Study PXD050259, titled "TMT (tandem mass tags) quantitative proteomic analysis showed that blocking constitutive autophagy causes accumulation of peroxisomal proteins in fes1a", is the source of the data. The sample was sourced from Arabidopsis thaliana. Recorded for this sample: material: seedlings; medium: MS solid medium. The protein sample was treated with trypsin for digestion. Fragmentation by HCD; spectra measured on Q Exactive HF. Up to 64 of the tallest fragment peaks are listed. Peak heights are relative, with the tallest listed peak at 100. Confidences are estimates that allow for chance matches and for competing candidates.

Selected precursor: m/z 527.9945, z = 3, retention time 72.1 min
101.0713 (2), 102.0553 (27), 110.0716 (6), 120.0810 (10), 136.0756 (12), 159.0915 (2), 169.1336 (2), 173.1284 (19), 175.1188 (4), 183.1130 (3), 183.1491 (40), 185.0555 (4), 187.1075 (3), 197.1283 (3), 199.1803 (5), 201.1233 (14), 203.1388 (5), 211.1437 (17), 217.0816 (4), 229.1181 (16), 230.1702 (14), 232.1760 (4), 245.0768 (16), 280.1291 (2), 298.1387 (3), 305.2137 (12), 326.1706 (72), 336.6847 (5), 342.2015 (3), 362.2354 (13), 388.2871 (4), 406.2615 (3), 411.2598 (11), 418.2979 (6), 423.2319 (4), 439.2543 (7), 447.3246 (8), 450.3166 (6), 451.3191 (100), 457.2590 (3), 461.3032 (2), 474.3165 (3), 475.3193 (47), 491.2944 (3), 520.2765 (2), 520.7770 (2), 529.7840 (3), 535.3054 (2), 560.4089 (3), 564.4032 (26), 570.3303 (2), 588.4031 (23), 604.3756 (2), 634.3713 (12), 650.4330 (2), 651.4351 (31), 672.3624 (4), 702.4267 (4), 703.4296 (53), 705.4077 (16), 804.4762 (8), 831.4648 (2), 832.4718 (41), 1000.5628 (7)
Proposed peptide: [TMTpro]-GLIDEVSIK[TMTpro]
Certainty: 99%
Also possible: none close
Modified residues: a TMTpro tag on the N-terminus and a TMTpro tag on K9
Chemical formula: C59[13C]14H126N12[15N]4O21
Calculated monoisotopic mass: 1580.9635 Da
Mass error: -1.1 ppm
Explained intensity: 60%
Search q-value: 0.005
Observed mass: 1580.962 Da
Order taken from the database: none
Identified fragments:
m/z 451.32: y1
m/z 564.40: y2
m/z 651.44: y3
m/z 362.24: b1
m/z 475.32: b2
m/z 588.40: b3
m/z 703.43: b4
m/z 832.47: b5
m/z 1000.56: b7-H2O
m/z 447.32: a2
m/z 560.41: a3
m/z 804.48: a5
m/z 173.13: int SI-CO
m/z 183.11: int SI-H2O
m/z 187.11: int VS
m/z 201.12: int SI
m/z 217.08: int DE-CO
m/z 229.12: int ID
m/z 245.08: int DE
m/z 342.20: int LID
m/z 102.06: imm E
m/z 305.21: tag ion